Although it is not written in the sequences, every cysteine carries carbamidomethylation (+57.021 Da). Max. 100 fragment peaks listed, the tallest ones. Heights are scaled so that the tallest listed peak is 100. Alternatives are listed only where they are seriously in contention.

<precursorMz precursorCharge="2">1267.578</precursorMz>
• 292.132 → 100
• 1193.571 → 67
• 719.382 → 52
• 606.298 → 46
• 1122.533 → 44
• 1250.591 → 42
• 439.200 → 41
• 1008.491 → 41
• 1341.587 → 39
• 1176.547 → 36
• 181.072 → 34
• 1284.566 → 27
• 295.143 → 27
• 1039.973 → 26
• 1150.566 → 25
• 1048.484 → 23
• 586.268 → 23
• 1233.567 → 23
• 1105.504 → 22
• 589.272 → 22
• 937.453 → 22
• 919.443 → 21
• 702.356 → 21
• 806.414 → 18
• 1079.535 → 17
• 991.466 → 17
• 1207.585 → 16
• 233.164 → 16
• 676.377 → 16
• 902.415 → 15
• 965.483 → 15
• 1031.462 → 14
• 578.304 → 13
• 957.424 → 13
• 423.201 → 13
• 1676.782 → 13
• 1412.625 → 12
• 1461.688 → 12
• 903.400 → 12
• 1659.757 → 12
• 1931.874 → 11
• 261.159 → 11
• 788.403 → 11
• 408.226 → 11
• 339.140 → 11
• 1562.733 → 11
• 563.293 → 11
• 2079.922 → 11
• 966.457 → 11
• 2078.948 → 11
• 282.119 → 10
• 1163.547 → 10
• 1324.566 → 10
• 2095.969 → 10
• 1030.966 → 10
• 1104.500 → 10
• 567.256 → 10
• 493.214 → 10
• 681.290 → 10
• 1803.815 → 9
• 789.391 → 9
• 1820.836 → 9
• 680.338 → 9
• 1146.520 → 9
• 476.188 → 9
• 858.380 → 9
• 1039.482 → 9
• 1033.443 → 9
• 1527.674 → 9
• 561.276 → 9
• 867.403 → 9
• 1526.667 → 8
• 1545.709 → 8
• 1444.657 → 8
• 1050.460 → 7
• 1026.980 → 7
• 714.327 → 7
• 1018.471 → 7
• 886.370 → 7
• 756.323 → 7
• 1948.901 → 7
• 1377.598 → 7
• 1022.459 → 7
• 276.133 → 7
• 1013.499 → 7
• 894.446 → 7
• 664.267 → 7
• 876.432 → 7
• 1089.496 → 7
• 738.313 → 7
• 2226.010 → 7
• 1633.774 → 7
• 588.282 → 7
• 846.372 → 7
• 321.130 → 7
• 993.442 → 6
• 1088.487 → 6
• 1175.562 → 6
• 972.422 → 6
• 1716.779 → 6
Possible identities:
- (carb)-HTGPGILSMANAGPNTNGSQFFIC (99%)
PTMs: carbamylation on the N-terminus; Calculated monoisotopic mass: 2533.1478 Da; Share of listed intensity explained: 71%; Backbone bonds with an ion: 20 of 23; Protein match: Peptidyl-prolyl cis-trans isomerase A (PPIA, P62937); Location: 92-115; Species: Homo sapiens; Precursor neutral mass: 2533.141 Da; Stretches of unproven order: P4-G5, P14-N15, I23-C24
Peak assignments: {"181.072": "b1", "233.164": "int. FI-28", "261.159": "int. FI", "276.133": "int. QF", "282.119": "b2", "292.132": "y2", "295.143": "int. FF", "321.130": "b3-18", "339.140": "b3", "408.226": "int. FFI", "423.201": "int. QFF", "439.200": "y3", "493.214": "b5", "578.304": "a6", "586.268": "y4", "588.282": "b6-18", "606.298": "b6", "714.327": "y5", "719.382": "b7", "788.403": "b8-18", "806.414": "b8", "858.380": "y7", "867.403": "b18^2", "919.443": "b9-18", "937.453": "b9", "972.422": "y8", "1008.491": "b10", "1039.482": "b21-18^2", "1039.973": "b21-17^2", "1048.484": "b21^2", "1105.504": "b11-17", "1122.533": "b11", "1175.562": "b12-18", "1176.547": "b12-17", "1193.571": "b12", "1233.567": "b13-17", "1250.591": "b13", "1284.566": "y11", "1324.566": "y12-17", "1341.587": "y12", "1412.625": "y13", "1444.657": "b15-17", "1461.688": "b15", "1526.667": "y14", "1527.674": "y14 M+1", "1545.709": "b16-17", "1562.733": "b16", "1659.757": "b17-17", "1676.782": "b17", "1716.779": "b18-17", "1803.815": "b19-17", "1820.836": "b19", "1931.874": "b20-17", "1948.901": "b20", "2078.948": "b21-17", "2095.969": "b21", "2226.010": "b22-17"}

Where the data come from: Sample source (organism): Homo sapiens. The sample: strain: BT-474; material: cultured breast cancer cells; extract: full proteome, hydrophilic strong anion exchange fractionation; fraction: 5. These are HCD spectra.